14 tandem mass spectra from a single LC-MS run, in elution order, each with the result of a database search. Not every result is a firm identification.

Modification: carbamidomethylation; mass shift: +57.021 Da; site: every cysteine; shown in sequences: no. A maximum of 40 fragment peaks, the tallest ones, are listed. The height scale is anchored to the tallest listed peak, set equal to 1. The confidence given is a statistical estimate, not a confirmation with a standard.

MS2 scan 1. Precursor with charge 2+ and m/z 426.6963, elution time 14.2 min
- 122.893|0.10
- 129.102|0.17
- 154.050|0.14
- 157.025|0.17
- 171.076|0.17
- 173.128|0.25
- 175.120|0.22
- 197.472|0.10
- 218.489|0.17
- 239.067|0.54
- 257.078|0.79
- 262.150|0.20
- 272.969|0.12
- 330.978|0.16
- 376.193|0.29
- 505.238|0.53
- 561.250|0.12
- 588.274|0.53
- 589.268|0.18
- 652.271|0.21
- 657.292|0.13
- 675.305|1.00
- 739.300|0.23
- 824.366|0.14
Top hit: LSM(ox)ENSR
Certainty: very strong, 99%
Monoisotopic mass: 851.3807 Da; Precursor neutral mass: 851.378 Da
Peak identities: a2 (173.128), y1 (175.120), y2 (262.150), y3 (376.193), y4 (505.238), y5-CH4SO (588.274), y5 (652.271), y6-CH4SO (675.305), y6 (739.300)

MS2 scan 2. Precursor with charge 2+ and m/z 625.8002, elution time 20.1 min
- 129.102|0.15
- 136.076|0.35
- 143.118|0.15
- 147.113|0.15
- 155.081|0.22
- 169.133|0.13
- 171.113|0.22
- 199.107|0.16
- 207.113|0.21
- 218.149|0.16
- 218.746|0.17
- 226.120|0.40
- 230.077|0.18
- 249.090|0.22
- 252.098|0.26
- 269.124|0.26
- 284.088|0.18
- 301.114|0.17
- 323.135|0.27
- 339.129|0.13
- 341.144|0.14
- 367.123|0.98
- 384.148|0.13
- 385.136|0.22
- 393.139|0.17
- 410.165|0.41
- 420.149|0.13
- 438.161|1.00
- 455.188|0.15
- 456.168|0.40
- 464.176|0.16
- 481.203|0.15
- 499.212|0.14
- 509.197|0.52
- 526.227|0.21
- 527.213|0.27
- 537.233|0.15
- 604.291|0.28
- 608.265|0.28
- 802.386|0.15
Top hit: M(ox)TVTPTPSTDGK
Certainty: strong, 90%
Monoisotopic mass: 1249.5860 Da; Precursor neutral mass: 1249.586 Da
Peak identities: y1-H2O (129.102), y1 (147.113), b2 (249.090), y6 (604.291), y8 (802.386)

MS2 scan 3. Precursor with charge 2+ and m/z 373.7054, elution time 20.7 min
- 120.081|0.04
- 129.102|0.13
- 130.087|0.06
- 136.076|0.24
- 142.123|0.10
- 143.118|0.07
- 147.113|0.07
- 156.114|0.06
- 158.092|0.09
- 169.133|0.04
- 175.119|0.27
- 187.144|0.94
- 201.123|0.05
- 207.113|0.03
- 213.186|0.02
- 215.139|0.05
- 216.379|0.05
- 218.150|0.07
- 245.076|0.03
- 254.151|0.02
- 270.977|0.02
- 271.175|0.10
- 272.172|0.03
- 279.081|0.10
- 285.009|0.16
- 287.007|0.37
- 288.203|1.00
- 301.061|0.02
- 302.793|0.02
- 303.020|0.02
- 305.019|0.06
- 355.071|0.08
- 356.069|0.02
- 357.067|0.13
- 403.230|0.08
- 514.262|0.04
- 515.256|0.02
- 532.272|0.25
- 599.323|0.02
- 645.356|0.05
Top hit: no peptide assigned
Precursor neutral mass: 745.396 Da

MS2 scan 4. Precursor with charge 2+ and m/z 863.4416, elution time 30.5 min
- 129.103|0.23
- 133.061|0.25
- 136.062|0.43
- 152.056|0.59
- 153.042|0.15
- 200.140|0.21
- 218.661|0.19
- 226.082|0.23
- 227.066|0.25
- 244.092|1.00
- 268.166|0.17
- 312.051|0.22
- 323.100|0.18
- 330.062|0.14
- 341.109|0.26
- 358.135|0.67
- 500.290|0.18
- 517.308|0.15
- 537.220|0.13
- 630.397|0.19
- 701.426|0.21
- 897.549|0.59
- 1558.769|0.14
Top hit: DQNIQDDPVALQNKK
Certainty: strong, 90%
Monoisotopic mass: 1724.8693 Da; Precursor neutral mass: 1724.869 Da
Peak identities: y1-H2O (129.103), b2-H2O (226.082), b2-NH3 (227.066), b2 (244.092), int. PVA (268.166), b3-NH3 (341.109), b3 (358.135), y4 (517.308), y5 (630.397), y6 (701.426), y8 (897.549)

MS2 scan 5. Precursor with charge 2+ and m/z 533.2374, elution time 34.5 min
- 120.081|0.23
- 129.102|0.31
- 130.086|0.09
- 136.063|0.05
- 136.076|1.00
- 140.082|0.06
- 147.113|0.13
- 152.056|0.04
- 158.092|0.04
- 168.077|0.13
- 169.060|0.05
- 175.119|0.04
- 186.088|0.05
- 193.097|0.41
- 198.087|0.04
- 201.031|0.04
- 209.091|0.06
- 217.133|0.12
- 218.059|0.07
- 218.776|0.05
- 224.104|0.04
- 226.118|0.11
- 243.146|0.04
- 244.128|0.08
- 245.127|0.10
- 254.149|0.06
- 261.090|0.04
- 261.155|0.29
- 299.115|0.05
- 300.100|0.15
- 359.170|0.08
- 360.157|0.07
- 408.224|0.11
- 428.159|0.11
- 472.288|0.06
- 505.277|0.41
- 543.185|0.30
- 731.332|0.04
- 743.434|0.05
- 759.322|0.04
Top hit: QGMEDPFNK
Certainty: very strong, 99%
Monoisotopic mass: 1064.4597 Da; Precursor neutral mass: 1064.460 Da
Peak identities: F immonium (120.081), y1-H2O (129.102), y1-NH3 (130.086), y1 (147.113), a2 (158.092), b2-H2O (168.077), b2-NH3 (169.060), b2 (186.088), int. PF-CO (217.133), y2-H2O (243.146), y2-NH3 (244.128), int. PF (245.127), int. ME (261.090), y2 (261.155), b3-H2O (299.115), b3-NH3 (300.100), int. PFN (359.170), int. DPF (360.157), y3 (408.224), b4-H2O (428.159), y4 (505.277), b5-H2O (543.185), y6-H2O (731.332)

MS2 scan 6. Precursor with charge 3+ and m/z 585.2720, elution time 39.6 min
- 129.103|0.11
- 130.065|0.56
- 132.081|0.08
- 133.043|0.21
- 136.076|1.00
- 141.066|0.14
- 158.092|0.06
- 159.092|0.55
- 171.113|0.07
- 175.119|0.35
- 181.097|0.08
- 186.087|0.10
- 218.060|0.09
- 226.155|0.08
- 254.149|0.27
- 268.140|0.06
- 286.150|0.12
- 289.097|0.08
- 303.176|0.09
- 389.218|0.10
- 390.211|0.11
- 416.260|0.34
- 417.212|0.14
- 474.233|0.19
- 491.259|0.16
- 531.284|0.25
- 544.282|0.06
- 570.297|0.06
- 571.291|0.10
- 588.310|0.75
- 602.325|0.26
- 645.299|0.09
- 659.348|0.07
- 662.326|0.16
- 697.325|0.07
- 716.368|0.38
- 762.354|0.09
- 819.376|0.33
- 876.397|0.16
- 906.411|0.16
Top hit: KGQYGQWSGCADLQR
Certainty: very strong, 99%
Monoisotopic mass: 1752.8002 Da; Precursor neutral mass: 1752.794 Da
Peak identities: C(cam) immonium (133.043), Y immonium (136.076), y1-NH3 (158.092), W immonium (159.092), y1 (175.119), int. GQ (186.087), int. GC (218.060), y2-NH3 (286.150), int. GCA (289.097), y2 (303.176), y3 (416.260), y4 (531.284), y5 (602.325), b6-NH3 (645.299), b6 (662.326), y6 (762.354), y7 (819.376), y8 (906.411)

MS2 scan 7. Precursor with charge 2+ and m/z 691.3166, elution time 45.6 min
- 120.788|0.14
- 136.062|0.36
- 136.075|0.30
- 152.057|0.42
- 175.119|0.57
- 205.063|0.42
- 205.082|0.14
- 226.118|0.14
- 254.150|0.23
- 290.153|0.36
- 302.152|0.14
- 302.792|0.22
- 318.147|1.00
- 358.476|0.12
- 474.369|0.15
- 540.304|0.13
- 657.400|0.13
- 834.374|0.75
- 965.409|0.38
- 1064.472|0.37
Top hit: M(ox)GLVMPSCSIDR
Certainty: strong, 90%
Monoisotopic mass: 1380.6200 Da; Precursor neutral mass: 1380.619 Da
Peak identities: y1 (175.119), b2 (205.063), b3-CH4SO (254.150), a3 (290.153), b3 (318.147), y7 (834.374), y8 (965.409), y9 (1064.472)

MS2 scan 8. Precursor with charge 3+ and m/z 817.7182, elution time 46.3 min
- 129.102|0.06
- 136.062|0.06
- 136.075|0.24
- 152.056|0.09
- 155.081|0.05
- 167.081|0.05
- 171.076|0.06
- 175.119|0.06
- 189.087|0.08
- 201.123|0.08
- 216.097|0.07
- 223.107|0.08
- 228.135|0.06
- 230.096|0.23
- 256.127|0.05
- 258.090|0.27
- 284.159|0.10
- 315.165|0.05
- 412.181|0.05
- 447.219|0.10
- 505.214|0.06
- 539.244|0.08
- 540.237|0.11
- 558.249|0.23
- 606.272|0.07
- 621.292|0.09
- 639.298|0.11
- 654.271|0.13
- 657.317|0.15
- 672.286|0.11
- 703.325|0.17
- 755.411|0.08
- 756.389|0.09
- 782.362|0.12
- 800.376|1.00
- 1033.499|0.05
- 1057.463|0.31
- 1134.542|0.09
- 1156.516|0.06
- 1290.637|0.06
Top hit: TSLSSYPGTSSQVVPCPPTNEDK
Certainty: strong, 90%
Monoisotopic mass: 2450.1271 Da; Precursor neutral mass: 2450.133 Da
Peak identities: y1-H2O (129.102), Y immonium (136.075), int. PG (155.081), b2-H2O (171.076), b2 (189.087), int. SL (201.123), int. SQ (216.097), int. QV (228.135), int. PC-CO (230.096), int. PGT (256.127), int. PC (258.090), b3-H2O (284.159), int. SQV (315.165), int. PPTNE (539.244), int. PGTSSQ (558.249), y5 (606.272), b6-H2O (621.292), b6 (639.298), int. PPTNED (654.271), y6 (703.325), y7-H2O (782.362), y7 (800.376), y9 (1057.463)

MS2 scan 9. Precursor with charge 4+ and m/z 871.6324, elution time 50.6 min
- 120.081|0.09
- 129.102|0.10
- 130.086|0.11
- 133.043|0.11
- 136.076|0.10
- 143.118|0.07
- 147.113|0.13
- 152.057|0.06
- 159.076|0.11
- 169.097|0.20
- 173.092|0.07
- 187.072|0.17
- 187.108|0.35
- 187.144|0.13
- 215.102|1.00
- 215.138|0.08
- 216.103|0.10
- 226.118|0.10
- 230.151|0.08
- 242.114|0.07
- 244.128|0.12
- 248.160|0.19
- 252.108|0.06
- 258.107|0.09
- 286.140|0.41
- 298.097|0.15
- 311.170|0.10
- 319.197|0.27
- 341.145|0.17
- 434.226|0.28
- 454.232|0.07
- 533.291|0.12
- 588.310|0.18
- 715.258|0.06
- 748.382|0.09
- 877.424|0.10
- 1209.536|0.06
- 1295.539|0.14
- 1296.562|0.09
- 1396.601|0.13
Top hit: VDAATLTACHNMFTSAVCHTSSEDESQVDATK
Certainty: strong, 90%
Monoisotopic mass: 3482.5024 Da; Precursor neutral mass: 3482.500 Da
Peak identities: F immonium (120.081), y1-H2O (129.102), y1-NH3 (130.086), C(cam) immonium (133.043), y1 (147.113), int. SA (159.076), int. AT (173.092), int. DA (187.072), a2 (187.108), int. TL-CO (187.144), b2 (215.102), int. TL (215.138), int. AAT-H2O (226.118), y2-H2O (230.151), int. AAT (244.128), y2 (248.160), int. HN (252.108), int. DAA (258.107), b3 (286.140), int. CH (298.097), y3 (319.197), y4 (434.226), y5 (533.291), y7 (748.382), y8 (877.424), y13 (1396.601)

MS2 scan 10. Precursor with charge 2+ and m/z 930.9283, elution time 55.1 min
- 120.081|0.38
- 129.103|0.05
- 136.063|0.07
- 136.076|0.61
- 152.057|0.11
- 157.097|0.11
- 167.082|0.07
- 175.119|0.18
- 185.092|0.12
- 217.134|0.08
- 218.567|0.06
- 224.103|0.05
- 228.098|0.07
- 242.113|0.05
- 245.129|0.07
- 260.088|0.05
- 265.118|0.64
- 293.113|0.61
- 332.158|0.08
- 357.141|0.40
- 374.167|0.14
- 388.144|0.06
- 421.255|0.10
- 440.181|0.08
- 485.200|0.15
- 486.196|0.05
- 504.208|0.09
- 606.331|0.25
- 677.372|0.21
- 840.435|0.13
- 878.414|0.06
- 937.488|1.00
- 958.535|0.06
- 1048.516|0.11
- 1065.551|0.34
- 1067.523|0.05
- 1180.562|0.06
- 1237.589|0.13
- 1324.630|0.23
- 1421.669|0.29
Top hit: YEFPSGDQPYAGQFVR
Certainty: very strong, 99%
Monoisotopic mass: 1859.8479 Da; Precursor neutral mass: 1859.842 Da
Peak identities: F immonium (120.081), Y immonium (136.076), int. PS-CO (157.097), int. PS-H2O (167.082), y1 (175.119), int. PS (185.092), int. FP-CO (217.134), int. PSG-H2O (224.103), int. PSG (242.113), int. FP (245.129), int. SGD (260.088), a2 (265.118), b2 (293.113), int. FPS (332.158), int. PSGD (357.141), int. EFP (374.167), int. SGDQ (388.144), y3 (421.255), b3 (440.181), int. PSGDQ (485.200), int. DQPY (504.208), y5 (606.331), y6 (677.372), y7 (840.435), y8 (937.488), y9-NH3 (1048.516), y9 (1065.551), y10 (1180.562), y11 (1237.589), y12 (1324.630), y13 (1421.669)

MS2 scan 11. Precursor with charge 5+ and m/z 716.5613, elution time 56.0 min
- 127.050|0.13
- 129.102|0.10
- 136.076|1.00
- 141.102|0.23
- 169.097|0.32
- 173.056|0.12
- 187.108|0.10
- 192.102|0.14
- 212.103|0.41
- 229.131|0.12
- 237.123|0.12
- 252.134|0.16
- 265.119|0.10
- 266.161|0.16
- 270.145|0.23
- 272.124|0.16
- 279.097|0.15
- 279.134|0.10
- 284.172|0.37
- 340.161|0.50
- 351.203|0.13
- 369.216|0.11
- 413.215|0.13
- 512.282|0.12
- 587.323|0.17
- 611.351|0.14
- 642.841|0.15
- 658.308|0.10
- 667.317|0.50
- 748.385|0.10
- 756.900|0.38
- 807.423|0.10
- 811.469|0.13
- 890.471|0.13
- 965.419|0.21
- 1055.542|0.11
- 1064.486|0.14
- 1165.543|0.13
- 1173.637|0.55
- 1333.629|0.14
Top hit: GDVPATVTDKGDGLYDVVYTPNQPGAHTVVVEHK
Certainty: strong, 90%
Monoisotopic mass: 3577.7689 Da; Precursor neutral mass: 3577.770 Da
Peak identities: y1-H2O (129.102), Y immonium (136.076), int. PA-CO (141.102), int. PA (169.097), b2 (173.056), int. PN (212.103), int. YT-CO (237.123), int. PAT-H2O (252.134), int. YT (265.119), y2-H2O (266.161), int. PAT (270.145), b3 (272.124), int. YD (279.097), y2 (284.172), int. PNQ (340.161), int. VPAT (369.216), y3 (413.215), y4 (512.282), y11^2 (587.323), y5 (611.351), y12-NH3^2 (642.841), y14-NH3^2 (748.385), y14^2 (756.900), y15^2 (807.423), y7 (811.469), y11 (1173.637)

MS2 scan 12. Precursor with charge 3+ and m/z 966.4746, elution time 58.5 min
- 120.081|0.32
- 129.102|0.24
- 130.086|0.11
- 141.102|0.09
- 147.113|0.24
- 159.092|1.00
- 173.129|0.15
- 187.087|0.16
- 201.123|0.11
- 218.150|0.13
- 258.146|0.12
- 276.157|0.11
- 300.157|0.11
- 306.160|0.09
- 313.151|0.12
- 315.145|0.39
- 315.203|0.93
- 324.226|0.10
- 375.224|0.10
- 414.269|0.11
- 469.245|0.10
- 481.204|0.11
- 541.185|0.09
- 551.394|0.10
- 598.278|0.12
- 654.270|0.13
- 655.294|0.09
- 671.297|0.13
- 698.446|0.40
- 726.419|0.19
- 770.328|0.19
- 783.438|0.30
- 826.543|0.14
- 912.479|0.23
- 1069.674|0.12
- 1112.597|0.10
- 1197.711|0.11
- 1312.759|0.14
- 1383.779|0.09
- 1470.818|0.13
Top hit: AIDANGEPVTQGGDDFVVTVEGPSGAVPAK
Certainty: strong, 90%
Monoisotopic mass: 2896.4090 Da; Precursor neutral mass: 2896.402 Da
Peak identities: F immonium (120.081), y1-H2O (129.102), y1-NH3 (130.086), y1 (147.113), y2-NH3 (201.123), y2 (218.150), b3 (300.157), int. PSGA (313.151), y3 (315.203), y4 (414.269), b7-NH3 (654.270), b7 (671.297), y8 (726.419), y9 (783.438), y10 (912.479), y12 (1112.597)
Probably co-isolated: GAWFSADGASGVKPLLVEK, 2+, precursor 966.51. Ions: y2 (276.157), b3 (315.145), y3 (375.224), y6 (698.446), y7 (826.543), y14 (1383.779), y15 (1470.818)

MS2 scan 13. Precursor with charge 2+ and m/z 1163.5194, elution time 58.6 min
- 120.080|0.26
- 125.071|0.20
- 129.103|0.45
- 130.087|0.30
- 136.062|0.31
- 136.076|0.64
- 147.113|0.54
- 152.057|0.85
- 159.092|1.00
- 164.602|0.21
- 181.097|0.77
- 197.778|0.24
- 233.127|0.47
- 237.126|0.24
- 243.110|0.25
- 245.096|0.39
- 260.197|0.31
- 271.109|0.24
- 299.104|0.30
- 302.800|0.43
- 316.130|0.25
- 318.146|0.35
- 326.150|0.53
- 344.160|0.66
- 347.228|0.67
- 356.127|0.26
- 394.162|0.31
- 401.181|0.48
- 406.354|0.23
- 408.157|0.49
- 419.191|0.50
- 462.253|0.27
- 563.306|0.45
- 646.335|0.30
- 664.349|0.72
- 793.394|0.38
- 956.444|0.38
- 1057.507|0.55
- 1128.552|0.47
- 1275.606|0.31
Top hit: M(ox)PYGTWGNQFATYETTDSIK
Certainty: very strong, 99%
Monoisotopic mass: 2325.0260 Da; Precursor neutral mass: 2325.024 Da
Peak identities: F immonium (120.080), y1-H2O (129.103), y1-NH3 (130.087), Y immonium (136.076), y1 (147.113), W immonium (159.092), b2-CH4SO (181.097), int. NQ (243.110), b2 (245.096), y2 (260.197), int. PYG (318.146), b3-CH4SO (344.160), y3 (347.228), int. TYE (394.162), b4-CH4SO (401.181), b3 (408.157), int. PYGT (419.191), y4 (462.253), y5 (563.306), y6-H2O (646.335), y6 (664.349), y7 (793.394), y8 (956.444), y9 (1057.507), y10 (1128.552), y11 (1275.606)

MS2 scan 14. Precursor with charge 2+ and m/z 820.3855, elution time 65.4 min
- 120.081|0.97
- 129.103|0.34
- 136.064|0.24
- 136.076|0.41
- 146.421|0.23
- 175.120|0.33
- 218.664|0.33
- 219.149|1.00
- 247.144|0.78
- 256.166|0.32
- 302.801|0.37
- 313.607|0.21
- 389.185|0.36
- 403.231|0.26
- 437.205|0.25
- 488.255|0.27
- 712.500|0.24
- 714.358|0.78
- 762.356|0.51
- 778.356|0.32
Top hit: VFVGVM(ox)NDPLDMMR
Certainty: moderate, 75%
Alternative assignments: something else [very weak, 25%]
Precursor neutral mass: 1638.756 Da
Peak identities: F immonium (120.081), y1 (175.120), a2 (219.149), b2 (247.144), int. VGV (256.166), b4 (403.231), y3 (437.205), y6 (762.356)

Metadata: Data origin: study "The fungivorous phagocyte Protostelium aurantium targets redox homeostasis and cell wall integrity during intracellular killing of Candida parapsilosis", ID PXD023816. Organisms in this study: Lodderomyces parapsilosis and Planoprotostelium fungivorum. Amoebae sonicated; granule-enriched pellet extracted with 2% acetic acid, concentrated (10 kDa filter), reduced, alkylated, precipitated, trypsin/LysC digested; nano-LC (Acclaim PepMap C18, 50 cm) on Q Exactive HF, positive mode, data-dependent Top15 HCD. The digestion used trypsin. Measured on Q Exactive HF.